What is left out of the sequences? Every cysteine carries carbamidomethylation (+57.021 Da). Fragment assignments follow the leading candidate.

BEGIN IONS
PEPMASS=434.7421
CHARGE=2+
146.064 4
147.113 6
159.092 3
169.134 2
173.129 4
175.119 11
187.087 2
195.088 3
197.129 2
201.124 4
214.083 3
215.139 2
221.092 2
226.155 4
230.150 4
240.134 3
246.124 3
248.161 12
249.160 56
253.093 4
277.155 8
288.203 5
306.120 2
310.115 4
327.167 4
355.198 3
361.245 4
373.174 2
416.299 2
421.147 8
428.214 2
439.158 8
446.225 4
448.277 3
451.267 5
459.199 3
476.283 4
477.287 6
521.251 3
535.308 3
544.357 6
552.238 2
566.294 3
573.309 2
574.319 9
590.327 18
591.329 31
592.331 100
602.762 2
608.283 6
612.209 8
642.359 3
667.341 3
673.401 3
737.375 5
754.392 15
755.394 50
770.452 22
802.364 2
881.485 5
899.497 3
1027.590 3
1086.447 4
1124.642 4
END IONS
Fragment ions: [(147.113, "y1 +K"), (248.161, "y2 +T"), (361.245, "y3 +L"), (448.277, "y4 +S"), (535.308, "y5 +S"), (592.331, "y6 +G"), (755.394, "y7 +Y"), (277.155, "b2 +LY"), (230.150, "y2-H2O"), (574.319, "y6-H2O"), (249.160, "a2"), (173.129, "int SL-CO"), (197.129, "int LT-H2O"), (201.124, "int SL"), (215.139, "int LT"), (221.092, "int YG")]
Peptide candidates:
1. LYGSSLTK (99%)
Mods: none; Calculated monoisotopic mass: 867.4702 Da; Error: -0.6 ppm; Explained intensity: 51%; From protein: Terminal uridylyltransferase 4 (Tut4, B2RX14); Neutral mass: 867.470 Da; Order taken from the database: none

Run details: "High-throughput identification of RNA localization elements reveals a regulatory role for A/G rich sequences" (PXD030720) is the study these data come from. The sample was taken from Mus musculus. Experimental condition: material: RNA pull-down eluate from differentiated neuronal cell lysate; extract: desthiobiotinylated RNA affinity purification. Enzyme used for proteolysis: trypsin. The instrument used was Q Exactive HF. The software merged each recognised isotope cluster into one peak at charge 1.